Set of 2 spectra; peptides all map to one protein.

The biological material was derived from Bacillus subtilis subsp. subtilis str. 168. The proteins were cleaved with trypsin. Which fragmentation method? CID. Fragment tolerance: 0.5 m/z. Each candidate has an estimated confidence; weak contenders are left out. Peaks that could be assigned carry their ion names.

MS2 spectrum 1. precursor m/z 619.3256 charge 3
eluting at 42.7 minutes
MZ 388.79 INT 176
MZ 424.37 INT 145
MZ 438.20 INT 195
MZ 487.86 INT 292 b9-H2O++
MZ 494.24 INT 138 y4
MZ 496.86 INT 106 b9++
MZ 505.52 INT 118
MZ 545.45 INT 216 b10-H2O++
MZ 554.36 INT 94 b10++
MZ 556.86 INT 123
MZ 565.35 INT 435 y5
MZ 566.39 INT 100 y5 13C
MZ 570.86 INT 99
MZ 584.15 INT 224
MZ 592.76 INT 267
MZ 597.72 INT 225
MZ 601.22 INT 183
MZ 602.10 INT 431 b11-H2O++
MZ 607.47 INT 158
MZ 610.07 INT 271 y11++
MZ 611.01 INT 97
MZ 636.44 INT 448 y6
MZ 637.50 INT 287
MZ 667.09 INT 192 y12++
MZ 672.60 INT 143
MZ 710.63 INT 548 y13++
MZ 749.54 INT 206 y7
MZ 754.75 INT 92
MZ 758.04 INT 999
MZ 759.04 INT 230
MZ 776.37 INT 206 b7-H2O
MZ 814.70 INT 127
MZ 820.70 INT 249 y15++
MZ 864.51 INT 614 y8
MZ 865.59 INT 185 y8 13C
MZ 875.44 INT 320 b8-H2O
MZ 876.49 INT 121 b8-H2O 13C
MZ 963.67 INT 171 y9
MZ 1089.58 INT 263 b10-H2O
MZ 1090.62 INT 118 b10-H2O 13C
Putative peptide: ESGYSNRVVDLAAYIAK 99%

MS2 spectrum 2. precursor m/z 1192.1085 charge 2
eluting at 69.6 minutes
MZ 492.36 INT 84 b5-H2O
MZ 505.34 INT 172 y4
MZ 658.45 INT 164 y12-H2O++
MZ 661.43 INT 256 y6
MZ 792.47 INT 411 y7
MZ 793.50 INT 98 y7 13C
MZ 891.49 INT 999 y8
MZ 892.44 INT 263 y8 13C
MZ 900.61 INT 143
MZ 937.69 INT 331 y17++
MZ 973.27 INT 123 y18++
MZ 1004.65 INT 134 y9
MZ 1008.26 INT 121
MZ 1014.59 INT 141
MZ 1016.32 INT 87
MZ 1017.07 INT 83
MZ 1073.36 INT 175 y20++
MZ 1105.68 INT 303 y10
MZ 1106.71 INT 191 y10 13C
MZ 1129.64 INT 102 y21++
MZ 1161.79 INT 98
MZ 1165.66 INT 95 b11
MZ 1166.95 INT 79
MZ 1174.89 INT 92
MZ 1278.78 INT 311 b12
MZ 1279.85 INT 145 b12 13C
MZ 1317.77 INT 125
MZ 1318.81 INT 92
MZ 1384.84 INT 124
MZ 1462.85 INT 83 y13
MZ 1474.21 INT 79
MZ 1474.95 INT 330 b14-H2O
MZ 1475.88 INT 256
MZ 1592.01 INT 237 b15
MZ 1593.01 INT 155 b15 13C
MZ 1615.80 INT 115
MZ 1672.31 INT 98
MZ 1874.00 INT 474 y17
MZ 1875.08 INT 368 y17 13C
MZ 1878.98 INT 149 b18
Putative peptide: (+26)-VIISAPANEEDITIVMGVNEDK 85%; else another sequence or form 15%

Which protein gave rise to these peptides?
Glyceraldehyde-3-phosphate dehydrogenase 1 (gapA, P09124).

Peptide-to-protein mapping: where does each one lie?
VIISAPANEEDITIVMGVNEDK (117-138), ESGYSNRVVDLAAYIAK (316-332).

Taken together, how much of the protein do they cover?
They cover 39 of 335 residues (12%).